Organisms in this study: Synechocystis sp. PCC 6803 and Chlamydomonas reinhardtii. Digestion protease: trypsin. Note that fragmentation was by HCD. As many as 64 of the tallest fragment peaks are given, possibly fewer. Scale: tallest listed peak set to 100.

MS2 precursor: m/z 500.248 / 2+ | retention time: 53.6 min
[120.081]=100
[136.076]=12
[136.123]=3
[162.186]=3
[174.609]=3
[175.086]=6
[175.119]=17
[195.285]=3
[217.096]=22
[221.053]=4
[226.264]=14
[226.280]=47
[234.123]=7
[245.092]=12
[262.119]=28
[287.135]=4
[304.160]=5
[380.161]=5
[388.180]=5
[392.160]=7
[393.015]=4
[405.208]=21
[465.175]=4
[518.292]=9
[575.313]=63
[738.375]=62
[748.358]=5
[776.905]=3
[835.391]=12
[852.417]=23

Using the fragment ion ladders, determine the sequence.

Precursor: m/z 500.248; charge: 2+; neutral mass: 998.481 Da.

y-ion series, C-terminus onward, starting at 19.018 (water plus a proton):
y1 175.119: +156.101 = R
y2 304.160: +129.041 = E
y3 405.208: +101.048 = T
y4 518.292: +113.084 = L/I
y5 575.313: +57.021 = G
y6 738.375: +163.062 = Y
y7 852.417: +114.042 = N
Gap from the last y ion to MH+: 147.07 = F

The peptide in the match is FNYGITER, at 998.482 Da by calculation. The mass differences alone cannot distinguish L from I.

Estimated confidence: 99%
Fragment assignments:
immonium F 120.081
immonium Y 136.076
y1 175.119
a2 234.123
b2-NH3 245.092
b2 262.119
y2-NH3 287.135
y2 304.160
y3-NH3 388.180
y3 405.208
b4-NH3 465.175
y4 518.292
y5 575.313
y6 738.375
y7-NH3 835.391
y7 852.417